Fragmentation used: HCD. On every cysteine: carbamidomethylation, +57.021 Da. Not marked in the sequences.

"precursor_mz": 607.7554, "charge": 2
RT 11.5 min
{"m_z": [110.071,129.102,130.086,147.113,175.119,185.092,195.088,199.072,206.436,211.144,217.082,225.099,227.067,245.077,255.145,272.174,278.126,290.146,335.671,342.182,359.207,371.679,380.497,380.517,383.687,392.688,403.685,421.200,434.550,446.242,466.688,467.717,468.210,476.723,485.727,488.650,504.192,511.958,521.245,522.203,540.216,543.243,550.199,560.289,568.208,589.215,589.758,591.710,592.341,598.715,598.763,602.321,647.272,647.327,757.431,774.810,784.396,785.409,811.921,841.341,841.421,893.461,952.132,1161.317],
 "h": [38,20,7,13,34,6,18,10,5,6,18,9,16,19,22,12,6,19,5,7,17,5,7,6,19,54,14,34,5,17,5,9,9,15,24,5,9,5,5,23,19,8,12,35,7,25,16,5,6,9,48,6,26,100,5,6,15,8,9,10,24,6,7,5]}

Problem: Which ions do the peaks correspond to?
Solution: 110.071 -> imm H | 175.119 -> y1 | 185.092 -> internal-SP | 195.088 -> internal-GH | 217.082 -> a2 | 225.099 -> internal-HS | 227.067 -> b2-H2O | 245.077 -> b2 | 255.145 -> y2-NH3 | 272.174 -> y2 | 342.182 -> y3-NH3 | 359.207 -> y3 | 383.687 -> y7-H2O²⁺ | 392.688 -> y7²⁺ | 421.200 -> y8²⁺ | 446.242 -> y4 | 476.723 -> y9-H2O²⁺ | 485.727 -> y9²⁺ | 543.243 -> y10²⁺ | 550.199 -> b5-H2O | 560.289 -> y5 | 568.208 -> b5 | 598.763 -> prec-H2O²⁺ | 647.327 -> y6

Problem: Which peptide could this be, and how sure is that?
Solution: EDEGHSNSSPR
P(correct): 99%

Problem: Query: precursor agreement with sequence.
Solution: The mass error is +0.2 ppm, as the calculated m/z is 607.7553.